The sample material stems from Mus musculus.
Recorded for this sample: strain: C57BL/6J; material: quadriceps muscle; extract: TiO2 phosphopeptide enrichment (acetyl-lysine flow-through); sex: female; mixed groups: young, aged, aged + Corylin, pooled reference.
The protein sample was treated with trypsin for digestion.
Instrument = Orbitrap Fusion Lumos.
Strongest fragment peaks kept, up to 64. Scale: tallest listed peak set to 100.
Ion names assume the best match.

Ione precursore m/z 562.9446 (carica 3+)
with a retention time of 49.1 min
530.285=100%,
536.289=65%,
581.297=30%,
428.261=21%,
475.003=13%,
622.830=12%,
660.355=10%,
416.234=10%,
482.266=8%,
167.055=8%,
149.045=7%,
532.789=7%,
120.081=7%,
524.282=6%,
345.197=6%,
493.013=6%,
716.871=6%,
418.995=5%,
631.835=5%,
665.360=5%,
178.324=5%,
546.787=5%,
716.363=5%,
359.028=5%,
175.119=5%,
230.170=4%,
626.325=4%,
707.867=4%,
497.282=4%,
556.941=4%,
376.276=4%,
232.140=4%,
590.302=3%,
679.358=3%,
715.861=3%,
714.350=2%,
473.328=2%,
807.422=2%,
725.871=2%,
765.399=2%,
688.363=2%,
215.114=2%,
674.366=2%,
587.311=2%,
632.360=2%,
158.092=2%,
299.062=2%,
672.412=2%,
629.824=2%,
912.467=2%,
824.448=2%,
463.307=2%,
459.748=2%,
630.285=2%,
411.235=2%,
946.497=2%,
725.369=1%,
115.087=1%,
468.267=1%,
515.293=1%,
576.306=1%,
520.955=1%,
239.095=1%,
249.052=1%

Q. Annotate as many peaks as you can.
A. 175.119 -> y(1), 232.140 -> y(2), 428.261 -> y(4), 345.197 -> b(1), 416.234 -> b(2), 660.355 -> b(4), 807.422 -> b(5), 482.266 -> b(6)^2, 546.787 -> b(7)^2, 630.285 -> b(8)^2, 158.092 -> y(1)-NH3, 215.114 -> y(2)-NH3, 411.235 -> y(4)-NH3, 497.282 -> y(5)-H3PO4, 626.325 -> y(6)-H3PO4, 587.311 -> y(10)-H3PO4^2, 622.830 -> y(11)-H3PO4^2, 946.497 -> b(6)-NH3, 581.297 -> b(8)-H3PO4^2, 629.824 -> b(9)-H3PO4^2, 679.358 -> b(10)-H3PO4^2, 707.867 -> b(11)-H3PO4^2, 632.360 -> a(4), 530.285 -> prec-H3PO4^3, 556.941 -> prec-H2O^3, 120.081 -> imm(F), 230.170 -> tag ion

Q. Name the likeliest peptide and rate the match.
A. (tmt)-DAPFFRES(ph)PVGR
Confidence: 0.99